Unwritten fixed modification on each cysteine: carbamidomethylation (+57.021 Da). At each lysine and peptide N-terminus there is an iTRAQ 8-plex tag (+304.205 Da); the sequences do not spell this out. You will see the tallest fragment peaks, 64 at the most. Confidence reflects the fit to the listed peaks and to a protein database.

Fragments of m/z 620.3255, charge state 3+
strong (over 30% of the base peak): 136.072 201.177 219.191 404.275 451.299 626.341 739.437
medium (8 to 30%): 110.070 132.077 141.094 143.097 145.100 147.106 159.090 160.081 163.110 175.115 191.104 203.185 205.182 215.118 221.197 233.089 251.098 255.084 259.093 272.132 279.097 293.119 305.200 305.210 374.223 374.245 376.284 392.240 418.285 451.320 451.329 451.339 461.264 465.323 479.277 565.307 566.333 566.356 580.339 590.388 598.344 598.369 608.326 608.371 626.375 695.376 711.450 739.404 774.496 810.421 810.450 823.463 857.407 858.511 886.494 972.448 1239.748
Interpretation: SSFLFYDEN[+0.9840]K
Confidence: 98%
Also possible: -
PTMs: deamidation on N9
Molecular formula: C72[13C]14H127N17[15N]2O26
Precursor error: -3.4 ppm
Bond coverage: 9 of 9
Observed mass: 1857.955 Da
Residues the ladder does not order: none
Ion assignments:
y1	451.32
y2	566.36
y3	695.38
y4	810.42
b1	392.24
b2	479.28
b3	626.34
b4	739.44
b5	886.49
b2-H2O	461.26
b3-H2O	608.33
a3	598.34
cleaved tag	305.21

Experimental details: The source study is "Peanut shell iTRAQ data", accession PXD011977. The sample was taken from Arachis hypogaea. Experimental condition: run type: fraction series; material: shell; extract: high-pH reversed-phase peptide fraction; itraq channels: mixed treatment conditions. The protease here was trypsin. For these measurements the instrument was TripleTOF 5600.